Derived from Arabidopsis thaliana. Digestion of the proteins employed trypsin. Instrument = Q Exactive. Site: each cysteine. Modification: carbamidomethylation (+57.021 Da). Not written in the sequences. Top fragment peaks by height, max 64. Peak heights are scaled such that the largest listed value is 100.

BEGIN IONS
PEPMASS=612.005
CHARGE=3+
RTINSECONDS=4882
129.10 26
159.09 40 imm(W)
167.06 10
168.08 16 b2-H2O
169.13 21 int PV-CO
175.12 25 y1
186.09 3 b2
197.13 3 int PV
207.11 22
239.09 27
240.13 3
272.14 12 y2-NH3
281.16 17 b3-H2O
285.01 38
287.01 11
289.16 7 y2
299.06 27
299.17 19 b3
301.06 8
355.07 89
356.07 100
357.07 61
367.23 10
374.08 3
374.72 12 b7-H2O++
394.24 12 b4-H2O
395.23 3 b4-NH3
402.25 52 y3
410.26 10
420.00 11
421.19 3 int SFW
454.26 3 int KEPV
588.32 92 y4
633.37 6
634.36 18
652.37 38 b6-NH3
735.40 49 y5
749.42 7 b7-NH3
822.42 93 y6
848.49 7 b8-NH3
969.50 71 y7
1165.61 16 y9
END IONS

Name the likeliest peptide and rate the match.
QGLIKEPVFSFWLNR - very strong, 99%

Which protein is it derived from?
Aspartic proteinase A1 (APA1, O65390), residues 212 to 226 (not unique: other genes encoding it, 4).

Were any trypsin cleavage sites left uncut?
1 left uncut: after K5.

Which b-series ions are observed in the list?
b2 and b3.

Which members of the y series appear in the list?
y1, y2, y3, y4, y5, y6, y7 and y9.